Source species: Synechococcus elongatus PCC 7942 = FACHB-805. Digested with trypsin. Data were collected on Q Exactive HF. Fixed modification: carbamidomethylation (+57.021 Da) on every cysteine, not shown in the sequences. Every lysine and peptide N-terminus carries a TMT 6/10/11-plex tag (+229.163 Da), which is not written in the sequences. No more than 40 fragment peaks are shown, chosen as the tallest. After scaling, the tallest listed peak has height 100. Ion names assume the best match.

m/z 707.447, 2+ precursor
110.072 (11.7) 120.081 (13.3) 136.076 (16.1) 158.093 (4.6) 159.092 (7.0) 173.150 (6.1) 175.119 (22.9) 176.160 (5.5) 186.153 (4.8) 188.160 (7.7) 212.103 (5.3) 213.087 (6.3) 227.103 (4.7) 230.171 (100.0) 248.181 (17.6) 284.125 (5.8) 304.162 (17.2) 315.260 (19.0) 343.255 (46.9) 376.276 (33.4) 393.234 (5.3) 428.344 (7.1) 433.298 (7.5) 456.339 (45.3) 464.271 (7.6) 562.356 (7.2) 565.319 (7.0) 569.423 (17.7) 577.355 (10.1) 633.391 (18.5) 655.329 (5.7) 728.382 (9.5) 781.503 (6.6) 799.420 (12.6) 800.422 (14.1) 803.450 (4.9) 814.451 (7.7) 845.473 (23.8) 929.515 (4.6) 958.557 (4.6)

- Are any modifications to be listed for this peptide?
  No modifications to list.

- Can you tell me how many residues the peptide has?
  A total of 8 residues.

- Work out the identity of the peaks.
  159.09 is Imm-W, 213.09 is internal-PD, 230.17 is intact tag, 284.13 is internal-PDA, 315.26 is a1, 343.26 is b1, 376.28 is y1, 428.34 is a2, 456.34 is b2, 562.36 is y2, 569.42 is b3, 633.39 is y3, 781.50 is b5, 845.47 is y5, 958.56 is y6

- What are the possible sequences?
  #1 LLLPDAWK: very strong

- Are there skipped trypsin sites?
  Missed sites: 0.